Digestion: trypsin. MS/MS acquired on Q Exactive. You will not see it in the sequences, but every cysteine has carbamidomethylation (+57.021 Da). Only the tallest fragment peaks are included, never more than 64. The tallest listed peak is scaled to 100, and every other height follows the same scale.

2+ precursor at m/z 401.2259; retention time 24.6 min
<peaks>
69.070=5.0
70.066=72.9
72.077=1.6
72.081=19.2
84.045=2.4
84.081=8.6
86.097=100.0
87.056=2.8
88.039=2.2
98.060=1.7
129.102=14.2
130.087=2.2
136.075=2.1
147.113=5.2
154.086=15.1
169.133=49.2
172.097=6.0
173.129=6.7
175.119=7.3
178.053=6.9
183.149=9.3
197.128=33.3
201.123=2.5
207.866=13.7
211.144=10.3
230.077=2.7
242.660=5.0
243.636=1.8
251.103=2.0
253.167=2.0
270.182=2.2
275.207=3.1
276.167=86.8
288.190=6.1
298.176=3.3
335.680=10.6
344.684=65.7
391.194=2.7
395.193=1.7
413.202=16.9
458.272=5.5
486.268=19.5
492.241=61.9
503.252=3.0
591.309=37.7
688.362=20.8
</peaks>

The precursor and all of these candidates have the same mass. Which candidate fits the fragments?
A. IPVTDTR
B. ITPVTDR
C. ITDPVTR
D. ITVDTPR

Selected: A, IPVTDTR.

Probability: 0.99
Peak identities:
ion	m/z
Imm-P	70.07
Imm-V	72.08
Imm-L/I	86.10
Imm-D	88.04
internal PV-CO	169.13
internal VT-CO	173.13
y1	175.12
a2	183.15
internal PV	197.13
internal VT	201.12
b2	211.14
y2	276.17
internal PVT	298.18
y6-H2O++	335.68
y6++	344.68
y3	391.19
internal PVTD	413.20
y4	492.24
y5	591.31
y6	688.36